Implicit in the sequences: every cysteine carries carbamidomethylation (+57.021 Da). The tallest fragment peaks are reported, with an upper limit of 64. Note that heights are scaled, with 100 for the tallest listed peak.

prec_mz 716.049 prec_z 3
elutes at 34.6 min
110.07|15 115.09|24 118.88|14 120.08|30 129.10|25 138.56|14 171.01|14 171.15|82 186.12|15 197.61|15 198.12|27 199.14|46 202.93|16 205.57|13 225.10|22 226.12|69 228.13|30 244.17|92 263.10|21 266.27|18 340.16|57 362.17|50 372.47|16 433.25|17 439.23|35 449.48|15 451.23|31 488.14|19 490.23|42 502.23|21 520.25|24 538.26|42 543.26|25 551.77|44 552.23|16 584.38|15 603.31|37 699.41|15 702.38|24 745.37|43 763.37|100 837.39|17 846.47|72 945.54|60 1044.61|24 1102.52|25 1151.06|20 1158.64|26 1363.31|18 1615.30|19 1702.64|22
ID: VVN(deam)HSPQPQNVVFDVQIPK [highly likely]
Mods: deamidation on N3
Formula: C97H152N26O29
Monoisotopic mass: 2145.1219 Da
Matched intensity: 73%
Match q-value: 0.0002
Residues whose order the peaks leave open: N3-H4, P6-Q7, P8-Q9, V15-I17, P18-K19
Labelled peaks: 763.37 -> b7+ | 244.17 -> y2+ | 171.15 -> a2+ | 846.47 -> y7+ | 226.12 -> b4++ | 945.54 -> y8+ | 340.16 -> int. PQN | 362.17 -> int. VFD | 199.14 -> b2+ | 551.77 -> b10++ | 745.37 -> b7-H2O+ | 538.26 -> b5+ | 490.23 -> int. FDVQ | 439.23 -> int. PQNV | 451.23 -> b4+ | 228.13 -> int. VQ | 120.08 -> Imm-F | 1158.64 -> y10+ | 129.10 -> y1-H2O+ | 543.26 -> b10-NH3++ | 1102.52 -> b10+ | 1044.61 -> y9+ | 520.25 -> b5-H2O+ | 225.10 -> int. HS | 263.10 -> int. FD | 584.38 -> y5+ | 699.41 -> y6+ | 110.07 -> Imm-H

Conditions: Enzyme used for proteolysis: trypsin. Acquisition instrument: Q Exactive.